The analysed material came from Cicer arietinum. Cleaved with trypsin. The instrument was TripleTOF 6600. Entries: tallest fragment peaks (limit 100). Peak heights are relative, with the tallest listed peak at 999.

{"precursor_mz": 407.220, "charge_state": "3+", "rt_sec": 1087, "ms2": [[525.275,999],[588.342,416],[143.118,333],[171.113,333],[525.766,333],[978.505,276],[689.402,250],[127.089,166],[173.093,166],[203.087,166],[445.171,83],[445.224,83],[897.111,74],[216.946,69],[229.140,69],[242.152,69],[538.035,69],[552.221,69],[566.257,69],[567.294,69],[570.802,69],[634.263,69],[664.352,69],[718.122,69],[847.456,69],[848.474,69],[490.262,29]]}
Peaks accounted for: 588.342 = y5, 689.402 = y6 +T, 847.456 = y8 +SA, 978.505 = y9 +M, 525.275 = y10^2 +A, 171.113 = b2 +AV, 242.152 = b3 +A, 143.118 = a2, 173.093 = internal AT
Peptide: AVAMSATDGLKR
Reliability: good, 90%
PTMs: none | Theoretical neutral mass: 1218.6391 Da | Explained intensity: 63% | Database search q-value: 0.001 | Neutral mass: 1218.638 Da | Order not fixed by the main ion series: A1-V2, S5-A6, D8-R12